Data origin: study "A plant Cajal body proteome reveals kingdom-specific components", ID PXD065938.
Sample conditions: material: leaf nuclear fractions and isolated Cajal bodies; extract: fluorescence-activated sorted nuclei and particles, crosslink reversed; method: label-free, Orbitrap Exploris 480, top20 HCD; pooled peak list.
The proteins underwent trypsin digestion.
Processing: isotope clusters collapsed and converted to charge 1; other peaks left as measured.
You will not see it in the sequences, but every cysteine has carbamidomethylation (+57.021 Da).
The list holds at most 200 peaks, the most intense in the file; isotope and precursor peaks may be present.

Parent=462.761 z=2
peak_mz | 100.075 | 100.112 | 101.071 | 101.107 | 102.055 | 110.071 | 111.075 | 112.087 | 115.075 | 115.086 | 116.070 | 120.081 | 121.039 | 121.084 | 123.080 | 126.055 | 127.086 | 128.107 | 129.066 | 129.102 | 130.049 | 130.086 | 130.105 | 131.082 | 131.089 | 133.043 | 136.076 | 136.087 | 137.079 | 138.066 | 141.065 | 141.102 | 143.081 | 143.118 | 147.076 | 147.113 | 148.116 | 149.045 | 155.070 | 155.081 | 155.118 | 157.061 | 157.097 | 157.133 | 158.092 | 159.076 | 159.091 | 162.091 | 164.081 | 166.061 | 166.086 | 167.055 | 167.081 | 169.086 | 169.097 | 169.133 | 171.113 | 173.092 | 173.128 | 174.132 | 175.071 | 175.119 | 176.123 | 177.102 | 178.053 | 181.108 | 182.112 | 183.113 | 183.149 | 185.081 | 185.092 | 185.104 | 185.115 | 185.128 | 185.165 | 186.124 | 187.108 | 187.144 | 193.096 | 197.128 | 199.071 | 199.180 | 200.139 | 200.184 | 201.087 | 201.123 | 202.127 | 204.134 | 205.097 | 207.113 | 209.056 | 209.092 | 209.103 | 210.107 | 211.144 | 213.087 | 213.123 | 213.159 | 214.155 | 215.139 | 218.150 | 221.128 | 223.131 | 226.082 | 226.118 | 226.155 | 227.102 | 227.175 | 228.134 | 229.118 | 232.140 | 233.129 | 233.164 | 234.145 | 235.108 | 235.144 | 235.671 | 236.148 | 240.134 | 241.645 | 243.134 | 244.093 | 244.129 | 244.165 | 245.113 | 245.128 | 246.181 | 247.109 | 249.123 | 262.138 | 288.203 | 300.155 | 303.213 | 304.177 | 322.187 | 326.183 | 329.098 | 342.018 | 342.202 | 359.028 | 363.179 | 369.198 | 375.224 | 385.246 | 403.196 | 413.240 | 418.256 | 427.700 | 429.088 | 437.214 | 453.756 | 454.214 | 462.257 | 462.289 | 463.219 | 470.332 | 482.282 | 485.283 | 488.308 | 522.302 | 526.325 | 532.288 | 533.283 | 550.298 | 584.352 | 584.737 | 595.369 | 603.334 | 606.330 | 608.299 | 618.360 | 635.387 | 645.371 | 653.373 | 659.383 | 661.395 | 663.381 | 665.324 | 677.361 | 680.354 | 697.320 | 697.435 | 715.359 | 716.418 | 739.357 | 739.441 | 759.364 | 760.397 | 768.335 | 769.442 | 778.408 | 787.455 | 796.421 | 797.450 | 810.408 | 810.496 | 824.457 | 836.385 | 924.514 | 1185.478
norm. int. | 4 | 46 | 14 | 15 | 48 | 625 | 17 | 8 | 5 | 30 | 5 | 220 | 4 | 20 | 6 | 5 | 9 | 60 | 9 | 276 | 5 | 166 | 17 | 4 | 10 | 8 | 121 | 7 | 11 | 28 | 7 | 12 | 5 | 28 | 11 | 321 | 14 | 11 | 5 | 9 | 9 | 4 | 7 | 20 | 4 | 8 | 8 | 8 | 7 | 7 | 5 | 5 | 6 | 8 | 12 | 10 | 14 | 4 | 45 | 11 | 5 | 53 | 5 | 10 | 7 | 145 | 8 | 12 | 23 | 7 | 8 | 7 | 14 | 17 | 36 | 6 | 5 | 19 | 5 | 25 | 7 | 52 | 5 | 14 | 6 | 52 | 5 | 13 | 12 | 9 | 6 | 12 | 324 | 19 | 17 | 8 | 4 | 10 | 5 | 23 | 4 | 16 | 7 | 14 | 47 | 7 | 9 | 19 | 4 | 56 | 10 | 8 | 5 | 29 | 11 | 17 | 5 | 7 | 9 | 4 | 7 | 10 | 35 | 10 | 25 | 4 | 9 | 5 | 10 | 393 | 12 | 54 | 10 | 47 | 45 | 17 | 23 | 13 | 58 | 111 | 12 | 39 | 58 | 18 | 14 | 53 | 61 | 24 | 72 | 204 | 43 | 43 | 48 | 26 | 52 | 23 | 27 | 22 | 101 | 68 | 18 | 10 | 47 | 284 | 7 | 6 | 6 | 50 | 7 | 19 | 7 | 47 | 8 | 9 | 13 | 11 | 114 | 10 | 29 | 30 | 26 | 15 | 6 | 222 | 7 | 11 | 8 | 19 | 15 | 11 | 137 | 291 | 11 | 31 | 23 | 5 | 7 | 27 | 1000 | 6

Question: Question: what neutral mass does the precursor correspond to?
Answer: 923.507 Da [(m/z − 1.00728) × 2].

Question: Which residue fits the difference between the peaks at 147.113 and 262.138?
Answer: Difference 115.025, in line with aspartate (D) (residue mass 115.027).

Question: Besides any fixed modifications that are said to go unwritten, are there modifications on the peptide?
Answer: Nope.

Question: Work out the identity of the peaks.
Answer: 147.113 (y1+ +K), 262.138 (y2+ +D), 375.224 (y3+ +L), 488.308 (y4+ +L), 603.334 (y5+ +D), 716.418 (y6+ +L), 787.455 (y7+ +A), 209.103 (b2+ +HA), 322.187 (b3+ +L), 437.214 (b4+ +D), 550.298 (b5+ +L), 663.381 (b6+ +L), 778.408 (b7+ +D), 129.102 (y1-H2O+), 130.086 (y1-NH3+), 244.129 (y2-H2O+), 245.113 (y2-NH3+), 769.442 (y7-H2O+), 304.177 (b3-H2O+), 532.288 (b5-H2O+), 645.371 (b6-H2O+), 760.397 (b7-H2O+), 181.108 (a2+), 522.302 (a5+), 635.387 (a6+), 453.756 (precursor-H2O++), 924.514 (precursor+), 157.133 (int(AL-CO)), 185.128 (int(AL)), 199.180 (int(LL-CO)), 201.123 (int(LD-CO)), 227.175 (int(LL)), 229.118 (int(LD)), 300.155 (int(ALD)), 342.202 (int(LDL)), 413.240 (int(ALDL)), 101.107 (immonium K), 110.071 (immonium H), 111.075 (immonium H M+1), 130.105 (y1-H2O+ M+1), 131.089 (y1-NH3+ M+1), 148.116 (y1+ M+1), 182.112 (a2+ M+1), 200.184 (int(LL-CO) M+1), 202.127 (int(LD-CO) M+1), 210.107 (b2+ M+1)

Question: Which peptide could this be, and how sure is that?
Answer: HALDLLDK
Estimated confidence: 0.99
Could also be: nothing close

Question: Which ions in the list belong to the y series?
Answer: y1, y2, y3, y4, y5, y6 and y7.

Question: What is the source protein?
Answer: Cyclin-dependent kinase C-1-like (LOC104239755, A0A1U7Y1Y0, Nicotiana sylvestris), residues 296 to 303; number of other genes with the same peptide: 1.

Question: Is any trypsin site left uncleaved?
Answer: None.

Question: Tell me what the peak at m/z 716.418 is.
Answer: m/z 716.418: y6+, the last 6 residues (LDLLDK), charge 1+.